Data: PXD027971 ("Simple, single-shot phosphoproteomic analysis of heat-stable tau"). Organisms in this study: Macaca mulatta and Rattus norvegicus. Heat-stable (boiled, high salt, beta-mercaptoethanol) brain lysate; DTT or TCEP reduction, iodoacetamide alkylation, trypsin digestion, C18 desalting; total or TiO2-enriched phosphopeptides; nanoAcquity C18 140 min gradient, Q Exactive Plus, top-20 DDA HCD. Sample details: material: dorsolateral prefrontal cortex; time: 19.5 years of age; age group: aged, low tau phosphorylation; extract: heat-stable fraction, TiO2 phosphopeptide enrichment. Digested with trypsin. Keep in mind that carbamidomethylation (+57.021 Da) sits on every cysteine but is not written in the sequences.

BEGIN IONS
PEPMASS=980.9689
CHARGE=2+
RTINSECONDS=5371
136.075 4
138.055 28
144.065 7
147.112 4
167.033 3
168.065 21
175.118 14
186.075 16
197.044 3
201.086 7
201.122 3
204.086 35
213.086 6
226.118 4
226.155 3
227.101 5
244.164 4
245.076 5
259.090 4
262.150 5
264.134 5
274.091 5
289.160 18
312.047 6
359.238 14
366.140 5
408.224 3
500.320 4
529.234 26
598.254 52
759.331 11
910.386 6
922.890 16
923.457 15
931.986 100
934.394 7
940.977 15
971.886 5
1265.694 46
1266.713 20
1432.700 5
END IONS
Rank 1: REQDS(ph)PPMKPGALDAIR (good, 90%)
Chemical formula: C79H134N25O29PS
Theoretical neutral mass: 1959.9238 Da
Mass error: -0.3 ppm
Share of listed intensity explained: 47%
Cleavages seen: 4 of 16
Identified fragments: 175.118 y1 | 359.238 y3 | 1265.694 y12 | 1432.700 y13 | 529.234 b4 | 598.254 b5-98 | 931.986 precursor-98^2 | 226.118 internal PGA | 226.155 internal KP